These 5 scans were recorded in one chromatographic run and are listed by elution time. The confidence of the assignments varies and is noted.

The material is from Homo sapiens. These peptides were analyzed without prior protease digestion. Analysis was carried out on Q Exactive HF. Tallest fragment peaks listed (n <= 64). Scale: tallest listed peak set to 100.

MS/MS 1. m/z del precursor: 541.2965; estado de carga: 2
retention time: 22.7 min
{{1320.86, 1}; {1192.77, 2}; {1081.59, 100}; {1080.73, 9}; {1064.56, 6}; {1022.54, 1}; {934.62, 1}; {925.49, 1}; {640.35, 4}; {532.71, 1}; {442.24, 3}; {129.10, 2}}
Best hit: RVADHIQSR
Match confidence: 90%
Theoretical neutral mass: 1080.5788 Da
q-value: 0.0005
Fragment annotation:
ion	m/z
y5	640.35
y8	925.49
b4	442.24
precursor	1081.59

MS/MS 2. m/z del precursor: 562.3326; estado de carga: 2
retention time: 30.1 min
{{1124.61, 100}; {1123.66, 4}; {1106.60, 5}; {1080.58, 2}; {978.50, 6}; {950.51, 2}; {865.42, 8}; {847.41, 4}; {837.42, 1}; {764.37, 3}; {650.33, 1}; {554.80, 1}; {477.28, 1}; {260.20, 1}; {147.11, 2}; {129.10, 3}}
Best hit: TENHLIRKI
Match confidence: 60%
Fragment annotation:
ion	m/z
y2	260.20
precursor	1123.66

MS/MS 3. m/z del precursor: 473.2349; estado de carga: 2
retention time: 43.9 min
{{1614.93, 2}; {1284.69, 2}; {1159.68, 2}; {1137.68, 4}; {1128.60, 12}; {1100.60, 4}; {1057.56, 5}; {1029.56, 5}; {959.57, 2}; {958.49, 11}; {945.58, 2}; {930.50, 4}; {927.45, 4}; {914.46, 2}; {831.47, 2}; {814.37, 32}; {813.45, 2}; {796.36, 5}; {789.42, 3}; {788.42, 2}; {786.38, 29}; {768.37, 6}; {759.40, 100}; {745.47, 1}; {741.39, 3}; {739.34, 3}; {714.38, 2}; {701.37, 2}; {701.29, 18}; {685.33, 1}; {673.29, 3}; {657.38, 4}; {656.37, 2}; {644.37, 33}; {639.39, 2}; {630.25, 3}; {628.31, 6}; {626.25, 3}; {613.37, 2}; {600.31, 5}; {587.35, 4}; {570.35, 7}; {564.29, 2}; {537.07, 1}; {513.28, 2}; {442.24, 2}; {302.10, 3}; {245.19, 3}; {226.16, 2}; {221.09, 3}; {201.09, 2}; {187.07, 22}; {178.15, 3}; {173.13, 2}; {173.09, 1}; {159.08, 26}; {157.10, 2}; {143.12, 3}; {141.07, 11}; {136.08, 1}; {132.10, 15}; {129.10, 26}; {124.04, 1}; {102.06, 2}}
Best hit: GEDGDRALL
Match confidence: 99%
Theoretical neutral mass: 944.4563 Da
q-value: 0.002
Fragment annotation:
ion	m/z
y1	132.10
y2	245.19
y5	587.35
y6	644.37
y7	759.40
b2	187.07
b3	302.10
b6	630.25
b7	701.29
b8	814.37
y7-H2O	741.39
b8-H2O	796.36
a2	159.08
a7	673.29
a8	786.38
Imm-E	102.06

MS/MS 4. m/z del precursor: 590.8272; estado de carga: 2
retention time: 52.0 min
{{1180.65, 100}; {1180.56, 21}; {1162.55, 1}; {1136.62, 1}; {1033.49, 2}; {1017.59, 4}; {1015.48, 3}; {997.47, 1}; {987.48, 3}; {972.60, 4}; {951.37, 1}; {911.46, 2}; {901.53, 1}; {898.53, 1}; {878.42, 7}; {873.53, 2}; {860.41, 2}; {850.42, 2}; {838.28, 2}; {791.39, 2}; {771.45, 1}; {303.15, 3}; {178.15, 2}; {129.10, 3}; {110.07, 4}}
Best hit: LRVEFPRTY
Match confidence: 90%
Theoretical neutral mass: 1179.6400 Da
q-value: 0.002
Fragment annotation:
ion	m/z
y7	911.46
b7	898.53
precursor	1180.65

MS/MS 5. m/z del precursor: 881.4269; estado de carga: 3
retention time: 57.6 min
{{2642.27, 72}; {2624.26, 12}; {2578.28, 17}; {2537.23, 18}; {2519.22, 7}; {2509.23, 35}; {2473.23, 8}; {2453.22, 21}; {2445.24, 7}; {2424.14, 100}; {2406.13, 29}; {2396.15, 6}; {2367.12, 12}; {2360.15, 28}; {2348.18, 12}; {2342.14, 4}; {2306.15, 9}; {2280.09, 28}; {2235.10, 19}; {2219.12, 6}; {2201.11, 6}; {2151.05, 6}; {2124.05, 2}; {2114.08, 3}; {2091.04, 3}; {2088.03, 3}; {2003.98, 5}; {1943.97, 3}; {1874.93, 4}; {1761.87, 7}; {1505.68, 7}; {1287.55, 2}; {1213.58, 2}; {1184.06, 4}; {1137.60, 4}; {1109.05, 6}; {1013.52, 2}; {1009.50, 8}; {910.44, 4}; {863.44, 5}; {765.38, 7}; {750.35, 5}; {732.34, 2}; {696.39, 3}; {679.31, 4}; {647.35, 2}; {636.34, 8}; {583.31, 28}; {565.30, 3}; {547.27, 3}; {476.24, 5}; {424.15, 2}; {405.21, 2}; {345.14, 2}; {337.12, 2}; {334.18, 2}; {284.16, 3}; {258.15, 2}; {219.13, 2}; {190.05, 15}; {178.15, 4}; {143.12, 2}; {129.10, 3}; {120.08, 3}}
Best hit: [Acetyl]-M[Oxidation]FSSSAKIVKPNGEKPDEFESGIS
Match confidence: 99%
Theoretical neutral mass: 2641.2581 Da
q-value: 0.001
Fragment annotation:
ion	m/z
y2	219.13
y14	1505.68
y21	2219.12
y22	2306.15
y23	2453.22
b1	190.05
b2	337.12
b3	424.15
b8	910.44
b9	1009.50
b10	1137.60
b17	1874.93
b18	2003.98
b19	2151.05
b20	2280.09
b21	2367.12
b21^2	1184.06
b22	2424.14
b23	2537.23
y3-H2O	258.15
y20-H2O	2114.08
y21-H2O	2201.11
b22-CH4SO	2360.15
b22-H2O	2406.13
b23-CH4SO	2473.23
b23-H2O	2519.22
a22	2396.15
a23	2509.23
precursor	2642.27
Imm-F	120.08